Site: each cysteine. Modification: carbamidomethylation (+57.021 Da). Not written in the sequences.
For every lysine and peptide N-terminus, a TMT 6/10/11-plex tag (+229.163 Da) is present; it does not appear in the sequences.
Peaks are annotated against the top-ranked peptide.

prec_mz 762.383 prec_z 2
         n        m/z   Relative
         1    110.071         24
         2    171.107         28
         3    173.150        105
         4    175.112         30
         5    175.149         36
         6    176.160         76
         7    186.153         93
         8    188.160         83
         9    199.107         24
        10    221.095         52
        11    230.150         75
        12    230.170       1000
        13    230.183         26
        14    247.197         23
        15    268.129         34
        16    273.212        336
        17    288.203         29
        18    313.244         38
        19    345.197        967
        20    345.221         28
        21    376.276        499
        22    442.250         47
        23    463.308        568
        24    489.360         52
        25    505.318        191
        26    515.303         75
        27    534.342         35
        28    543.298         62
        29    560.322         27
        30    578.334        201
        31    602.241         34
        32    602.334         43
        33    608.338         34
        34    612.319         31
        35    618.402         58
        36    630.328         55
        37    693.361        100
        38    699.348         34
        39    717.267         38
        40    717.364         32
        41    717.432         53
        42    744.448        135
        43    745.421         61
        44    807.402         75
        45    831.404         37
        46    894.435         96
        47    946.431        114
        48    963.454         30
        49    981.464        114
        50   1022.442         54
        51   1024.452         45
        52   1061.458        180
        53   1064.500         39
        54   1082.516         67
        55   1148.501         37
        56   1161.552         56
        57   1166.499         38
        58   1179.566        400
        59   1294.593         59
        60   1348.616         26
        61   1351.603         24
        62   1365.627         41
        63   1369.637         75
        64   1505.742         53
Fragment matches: y1 +K at 376.276 | y2 +S at 463.308 | y3 +D at 578.334 | y4 +D at 693.361 | y5 +N at 807.402 | y6 +S at 894.435 | y7 +S at 981.464 | y8 +T at 1082.516 | y9 +P at 1179.566 | b1 +D at 345.197 | b2 +P at 442.250 | b3 +T at 543.298 | b4 +S at 630.328 | b5 +S at 717.364 | b6 +N at 831.404 | b7 +D at 946.431 | b8 +D at 1061.458 | y3-H2O at 560.322 | y7-H2O at 963.454 | y8-H2O at 1064.500 | y9-H2O at 1161.552 | b4-H2O at 612.319 | b5-H2O at 699.348 | a3 at 515.303 | a4 at 602.334 | int. PT at 199.107 | int. PTSSND at 602.241 | whole tag at 230.170
What it could be:
1) DPTSSNDDSK [0.99]
Mods: only the fixed ones
Bond coverage: 9 of 9
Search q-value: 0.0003
Protein match: CCR4-NOT transcription complex subunit 2 (CNOT2, Q9NZN8)
Position in protein: 290-299
Taxon: Homo sapiens
Precursor neutral mass: 1522.751 Da
Residues whose order the peaks leave open: none

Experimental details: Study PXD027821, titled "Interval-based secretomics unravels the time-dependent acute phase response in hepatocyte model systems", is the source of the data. Sample origin: Homo sapiens. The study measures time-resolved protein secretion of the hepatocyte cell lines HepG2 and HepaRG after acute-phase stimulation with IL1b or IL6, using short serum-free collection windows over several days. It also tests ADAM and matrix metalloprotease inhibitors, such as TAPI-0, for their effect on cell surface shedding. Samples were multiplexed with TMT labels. Recorded for this sample: material: secretome (cell culture supernatant). Protein cleavage by trypsin. Instrument used: Q Exactive.